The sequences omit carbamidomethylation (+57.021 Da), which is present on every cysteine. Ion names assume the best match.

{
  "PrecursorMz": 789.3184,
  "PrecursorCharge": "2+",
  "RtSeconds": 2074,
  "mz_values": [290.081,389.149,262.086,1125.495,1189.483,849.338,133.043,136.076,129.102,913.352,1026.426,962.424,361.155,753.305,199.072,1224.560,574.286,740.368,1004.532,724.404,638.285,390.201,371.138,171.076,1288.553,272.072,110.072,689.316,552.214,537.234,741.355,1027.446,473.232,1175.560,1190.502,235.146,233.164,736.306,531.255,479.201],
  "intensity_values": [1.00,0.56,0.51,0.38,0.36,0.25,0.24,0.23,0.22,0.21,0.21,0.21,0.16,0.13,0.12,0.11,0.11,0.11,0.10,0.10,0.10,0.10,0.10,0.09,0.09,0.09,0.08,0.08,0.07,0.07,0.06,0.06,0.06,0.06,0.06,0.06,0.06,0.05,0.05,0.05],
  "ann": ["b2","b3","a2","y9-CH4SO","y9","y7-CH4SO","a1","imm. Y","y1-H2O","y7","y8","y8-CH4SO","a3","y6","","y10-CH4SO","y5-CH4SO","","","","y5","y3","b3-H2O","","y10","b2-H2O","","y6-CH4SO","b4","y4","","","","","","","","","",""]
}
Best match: CEVYLCDTM[Oxidation]NEK - high
Molecular formula: C63H100N16O25S3
Calculated monoisotopic mass: 1576.6208 Da
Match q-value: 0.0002
Protein: Uromodulin (UMOD, P07911)
Species: Homo sapiens
Order not shown by the fragments: C1-E2, N10-K12

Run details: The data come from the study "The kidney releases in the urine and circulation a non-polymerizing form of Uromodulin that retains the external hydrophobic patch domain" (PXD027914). Material from Homo sapiens was analysed. The sample: material: urine; method: Orbitrap Exploris 480, FAIMS 3 compensation voltages, 180 min gradient. Proteins were digested with trypsin. Fragmentation was done with HCD.